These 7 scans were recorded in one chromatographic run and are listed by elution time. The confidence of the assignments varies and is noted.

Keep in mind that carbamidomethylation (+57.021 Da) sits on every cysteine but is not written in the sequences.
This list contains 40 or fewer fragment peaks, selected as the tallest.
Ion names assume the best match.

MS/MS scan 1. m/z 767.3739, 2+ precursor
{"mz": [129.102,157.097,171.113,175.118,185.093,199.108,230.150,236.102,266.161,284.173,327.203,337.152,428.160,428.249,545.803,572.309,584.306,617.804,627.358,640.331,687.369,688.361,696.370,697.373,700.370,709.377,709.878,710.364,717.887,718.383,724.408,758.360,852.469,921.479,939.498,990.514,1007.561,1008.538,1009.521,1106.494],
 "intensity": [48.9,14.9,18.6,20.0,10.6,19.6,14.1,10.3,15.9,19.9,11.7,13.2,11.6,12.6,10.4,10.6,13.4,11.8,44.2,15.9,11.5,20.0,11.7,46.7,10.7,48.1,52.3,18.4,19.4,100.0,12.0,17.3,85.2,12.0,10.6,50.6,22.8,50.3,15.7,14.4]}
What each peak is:
y1 +R 175.118
y7 627.358
y9 +PQ 852.469
y10 +S 939.498
y11 +S(+79.97) 1106.494
y12++ +K 617.804
b2 +TP 199.108
b4 +TK 428.249
y10-H2O 921.479
b6-H3PO4 584.306
a2 171.113
precursor-H3PO4++ 718.383
precursor-H2O++ 758.360
SP-CO internal 157.097
SP internal 185.093
TK internal 230.150
PTK internal 327.203
Rank 1: TPTKS(+79.97)SPQPAAAAAR (possible); TPTKSS(+79.97)PQPAAAAAR (possible)
Taxon: Mus musculus

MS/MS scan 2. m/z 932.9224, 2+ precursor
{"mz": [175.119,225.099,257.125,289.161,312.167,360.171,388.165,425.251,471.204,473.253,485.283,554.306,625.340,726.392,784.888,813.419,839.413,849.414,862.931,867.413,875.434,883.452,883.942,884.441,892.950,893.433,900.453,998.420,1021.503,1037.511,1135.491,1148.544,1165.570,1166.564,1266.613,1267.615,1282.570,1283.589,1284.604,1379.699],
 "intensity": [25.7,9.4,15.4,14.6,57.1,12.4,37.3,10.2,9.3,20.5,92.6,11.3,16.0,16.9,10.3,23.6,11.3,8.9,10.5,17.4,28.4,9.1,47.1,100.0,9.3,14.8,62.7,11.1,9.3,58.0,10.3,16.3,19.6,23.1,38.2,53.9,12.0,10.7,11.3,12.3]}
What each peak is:
y1 +R 175.119
y2 +N 289.161
y4 +PV 485.283
y10 1135.491
b4 257.125
b5 +M 388.165
b9 867.413
y5-H3PO4 554.306
y6-H3PO4 625.340
y7-H3PO4 726.392
y8-H3PO4 813.419
y9-H3PO4 900.453
y10-H3PO4 1037.511
y11-H3PO4 1165.570
y12-H3PO4 1266.613
y13-H3PO4 1379.699
a5 360.171
a9 839.413
precursor-H3PO4++ 883.942
HS internal 225.099
y11-H3PO4 13C 1166.564
y12-H3PO4 13C 1267.615
Rank 1: AGAGMITQHSSTAS(+79.97)PVNR (confident)
Molecular formula: C72H122N25O29PS; Backbone bonds with an ion: 7 of 17; Taxon: Mus musculus

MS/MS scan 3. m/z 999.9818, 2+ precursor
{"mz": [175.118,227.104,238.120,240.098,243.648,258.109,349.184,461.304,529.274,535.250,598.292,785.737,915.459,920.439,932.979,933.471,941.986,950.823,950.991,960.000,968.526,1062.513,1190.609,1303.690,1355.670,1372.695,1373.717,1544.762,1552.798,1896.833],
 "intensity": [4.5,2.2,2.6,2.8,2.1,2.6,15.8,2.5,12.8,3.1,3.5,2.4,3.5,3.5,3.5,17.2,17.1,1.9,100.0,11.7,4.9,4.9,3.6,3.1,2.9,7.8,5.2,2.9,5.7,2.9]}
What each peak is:
y1 +R 175.118
y3 +SS 349.184
y5 +AD 535.250
y9 933.471
y10 +E 1062.513
y11 +K 1190.609
y12 +L 1303.690
b5 529.274
y9-H2O 915.459
y13-H3PO4 1372.695
y15-H3PO4 1544.762
b6-H3PO4 598.292
b8-NH3 920.439
b9-H3PO4 968.526
b15-H3PO4 1552.798
precursor-H3PO4++ 950.991
EP internal 227.104
Rank 1: LSRGDS(+79.97)LKEPTSIADSSR (confident)
Molecular formula: C78H136N25O34P; Backbone bonds with an ion: 8 of 17; Taxon: Mus musculus

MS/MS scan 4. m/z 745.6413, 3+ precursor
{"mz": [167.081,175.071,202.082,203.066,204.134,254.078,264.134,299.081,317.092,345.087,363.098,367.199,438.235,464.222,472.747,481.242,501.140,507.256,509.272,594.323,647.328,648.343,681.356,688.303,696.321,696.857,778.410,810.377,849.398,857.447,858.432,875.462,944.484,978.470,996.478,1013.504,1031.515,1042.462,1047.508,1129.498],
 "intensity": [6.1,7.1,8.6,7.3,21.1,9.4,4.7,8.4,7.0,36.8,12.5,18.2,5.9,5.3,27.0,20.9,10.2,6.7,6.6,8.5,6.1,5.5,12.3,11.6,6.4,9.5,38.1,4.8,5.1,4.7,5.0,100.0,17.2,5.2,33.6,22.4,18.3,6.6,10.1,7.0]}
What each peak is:
y8 849.398
y10 +PT 1047.508
Rank 1: MSPMGTASGSNS(+79.97)PTSDSASVQR (unlikely); MS(+79.97)PMGTASGSNSPTSDSASVQR (unlikely)

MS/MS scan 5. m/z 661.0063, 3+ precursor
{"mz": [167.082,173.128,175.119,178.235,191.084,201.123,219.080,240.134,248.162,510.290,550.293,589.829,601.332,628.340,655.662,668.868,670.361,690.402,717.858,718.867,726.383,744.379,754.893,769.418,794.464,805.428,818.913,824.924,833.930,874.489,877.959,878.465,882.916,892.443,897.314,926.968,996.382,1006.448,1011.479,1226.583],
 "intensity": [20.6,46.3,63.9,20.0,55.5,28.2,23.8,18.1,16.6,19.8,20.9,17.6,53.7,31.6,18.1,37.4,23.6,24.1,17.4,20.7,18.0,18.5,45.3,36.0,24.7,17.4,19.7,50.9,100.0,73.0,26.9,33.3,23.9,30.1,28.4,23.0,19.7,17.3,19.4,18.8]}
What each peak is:
y1 +R 175.119
y5 601.332
y11 1226.583
y13++ +PL 718.867
y17++ 926.968
y6-H3PO4 670.361
y7-H3PO4 769.418
y17-H3PO4++ 877.959
b15-H3PO4++ 754.893
precursor-H3PO4+++ 628.340
y17-H3PO4++ 13C 878.465
Rank 1: KSLESPLSSGKVS(+79.97)PESIR (probable)
Molecular formula: C81H142N23O32P; Backbone bonds with an ion: 5 of 17; Taxon: Mus musculus

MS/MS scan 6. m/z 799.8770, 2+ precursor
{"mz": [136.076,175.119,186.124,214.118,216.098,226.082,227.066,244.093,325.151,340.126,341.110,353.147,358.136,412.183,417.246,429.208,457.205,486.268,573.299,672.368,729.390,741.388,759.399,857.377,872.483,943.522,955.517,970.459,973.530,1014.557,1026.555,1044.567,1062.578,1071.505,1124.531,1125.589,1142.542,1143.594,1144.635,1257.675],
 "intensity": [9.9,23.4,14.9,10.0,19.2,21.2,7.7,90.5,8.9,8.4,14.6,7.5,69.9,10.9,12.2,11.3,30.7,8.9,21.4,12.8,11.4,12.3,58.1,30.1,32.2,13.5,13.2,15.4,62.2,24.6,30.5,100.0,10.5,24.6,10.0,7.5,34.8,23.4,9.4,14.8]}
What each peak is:
y1 +R 175.119
y3 +LE 417.246
y7 857.377
y8 +L 970.459
y9 +T 1071.505
y10 +A 1142.542
b2 +NE 244.093
b3 +N 358.136
b4 +V 457.205
y4-H3PO4 486.268
y5-H3PO4 573.299
y6-H3PO4 672.368
y7-H3PO4 759.399
y8-H3PO4 872.483
y9-H3PO4 973.530
y10-H3PO4 1044.567
y10-H2O 1124.531
y12-H3PO4 1257.675
b2-H2O 226.082
b2-NH3 227.066
b3-H2O 340.126
b3-NH3 341.110
a2 216.098
a4 429.208
NV-CO internal 186.124
NV internal 214.118
Rank 1: NENVATLSVSS(+79.97)LER (probable)
Molecular formula: C62H108N19O28P; Backbone bonds with an ion: 8 of 13; Taxon: Mus musculus

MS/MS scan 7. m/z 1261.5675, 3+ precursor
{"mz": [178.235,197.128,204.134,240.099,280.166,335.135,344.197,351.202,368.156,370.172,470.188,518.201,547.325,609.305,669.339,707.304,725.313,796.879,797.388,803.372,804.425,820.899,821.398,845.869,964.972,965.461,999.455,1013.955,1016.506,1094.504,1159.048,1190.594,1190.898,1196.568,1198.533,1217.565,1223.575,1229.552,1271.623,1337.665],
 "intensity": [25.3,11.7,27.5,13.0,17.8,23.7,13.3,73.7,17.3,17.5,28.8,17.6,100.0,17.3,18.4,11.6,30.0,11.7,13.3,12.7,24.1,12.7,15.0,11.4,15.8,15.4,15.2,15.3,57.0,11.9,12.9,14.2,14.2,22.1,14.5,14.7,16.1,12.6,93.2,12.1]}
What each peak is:
y2 +GK 204.134
y3 +F 351.202
y5 +PV 547.325
y7 +EQ 804.425
y9 +PD 1016.506
y12 +PGT 1271.623
y16++ 820.899
b15-H3PO4++ 845.869
PV internal 197.128
PVF internal 344.197
PGSQ internal 370.172
PDEQ internal 470.188
y16++ 13C 821.398
Rank 1: EGS(+79.97)PLKEESLAREDS(+79.97)PLGSPGSQPGTPDEQPVFGK (possible); EGS(+79.97)PLKEES(+79.97)LAREDSPLGSPGSQPGTPDEQPVFGK (unlikely); EGSPLKEES(+79.97)LAREDS(+79.97)PLGSPGSQPGTPDEQPVFGK (unlikely)

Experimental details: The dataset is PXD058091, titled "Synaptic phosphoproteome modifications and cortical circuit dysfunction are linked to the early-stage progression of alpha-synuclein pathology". The sample was obtained from Mus musculus. Sample details: strain: C57; material: sensorimotor cortex homogenate; treatment: monomeric alpha-synuclein (control); time: 3 months post-injection; extract: phosphopeptide enrichment (PolyMAC). Enzyme used for proteolysis: trypsin. The measurements used Orbitrap Fusion Lumos as the mass spectrometer and HCD for fragmentation.